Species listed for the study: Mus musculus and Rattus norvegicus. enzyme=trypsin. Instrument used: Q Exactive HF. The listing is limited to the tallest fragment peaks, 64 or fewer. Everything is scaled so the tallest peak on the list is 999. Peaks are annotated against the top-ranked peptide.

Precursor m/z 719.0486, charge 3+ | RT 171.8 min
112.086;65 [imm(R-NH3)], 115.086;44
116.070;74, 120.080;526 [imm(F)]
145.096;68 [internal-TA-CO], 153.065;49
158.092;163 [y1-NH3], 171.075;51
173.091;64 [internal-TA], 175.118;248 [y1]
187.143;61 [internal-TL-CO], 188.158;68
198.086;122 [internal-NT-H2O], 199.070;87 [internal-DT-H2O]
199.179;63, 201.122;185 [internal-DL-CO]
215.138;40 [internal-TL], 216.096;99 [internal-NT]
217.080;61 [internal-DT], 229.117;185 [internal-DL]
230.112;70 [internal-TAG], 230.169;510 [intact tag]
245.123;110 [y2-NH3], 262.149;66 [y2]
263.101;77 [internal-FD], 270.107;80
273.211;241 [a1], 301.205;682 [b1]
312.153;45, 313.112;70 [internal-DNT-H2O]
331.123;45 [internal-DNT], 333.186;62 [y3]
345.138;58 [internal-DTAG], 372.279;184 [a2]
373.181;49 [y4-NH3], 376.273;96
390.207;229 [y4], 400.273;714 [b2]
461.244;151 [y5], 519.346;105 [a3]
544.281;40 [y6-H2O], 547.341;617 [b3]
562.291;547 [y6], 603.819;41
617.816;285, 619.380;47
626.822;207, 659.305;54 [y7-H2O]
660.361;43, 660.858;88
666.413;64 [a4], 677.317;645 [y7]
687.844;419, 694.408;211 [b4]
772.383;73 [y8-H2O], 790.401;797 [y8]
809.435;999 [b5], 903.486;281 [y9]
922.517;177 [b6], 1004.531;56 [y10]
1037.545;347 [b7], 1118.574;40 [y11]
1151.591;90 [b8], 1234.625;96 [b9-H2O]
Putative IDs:
1. (+229.16)-AVFFDLDNTLIDTAGASR (90%)
Mods: a TMT 6/10/11-plex tag on the N-terminus
Monoisotopic mass: 2154.1160 Da
Mass error: +3.7 ppm
Intensity explained: 86%
Backbone bonds with an ion: 17 of 17
Precursor neutral mass: 2154.124 Da
Stretches of unproven order: none